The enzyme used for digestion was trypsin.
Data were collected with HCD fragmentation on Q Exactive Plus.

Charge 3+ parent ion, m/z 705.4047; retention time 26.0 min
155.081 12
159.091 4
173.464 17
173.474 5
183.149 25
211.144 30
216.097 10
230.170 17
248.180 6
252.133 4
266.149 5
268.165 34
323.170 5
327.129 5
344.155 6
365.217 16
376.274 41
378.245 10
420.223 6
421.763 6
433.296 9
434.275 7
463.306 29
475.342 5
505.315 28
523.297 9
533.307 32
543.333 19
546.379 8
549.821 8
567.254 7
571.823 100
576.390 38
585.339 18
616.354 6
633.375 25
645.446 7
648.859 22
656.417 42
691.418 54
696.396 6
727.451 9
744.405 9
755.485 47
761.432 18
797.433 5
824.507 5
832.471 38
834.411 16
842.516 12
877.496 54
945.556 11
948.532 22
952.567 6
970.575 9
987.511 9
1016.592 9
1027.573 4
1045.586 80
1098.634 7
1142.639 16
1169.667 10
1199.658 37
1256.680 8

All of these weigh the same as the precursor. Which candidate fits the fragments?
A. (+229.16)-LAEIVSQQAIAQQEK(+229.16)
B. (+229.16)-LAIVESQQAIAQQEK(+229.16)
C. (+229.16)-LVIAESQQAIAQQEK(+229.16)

Pick A, (+229.16)-LAEIVSQQAIAQQEK(+229.16).

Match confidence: 0.90
Interpreted peaks: y(1) +K(+229.16) 376.274, y(2) +E 505.315, y(3) +Q 633.375, y(4) +Q 761.432, y(5) +A 832.471, y(6) +I 945.556, y(7) +A 1016.592, b(3) +(+229.16)-LAE 543.333, b(4) +I 656.417, b(5) +V 755.485, b(6) +S 842.516, b(7) +Q 970.575, b(8) +Q 1098.634, b(9) +A 1169.667, y(3)-NH3 616.354, y(4)-NH3 744.405, b(6)-H2O 824.507, b(7)-H2O 952.567, SQQ internal 344.155, whole tag 230.170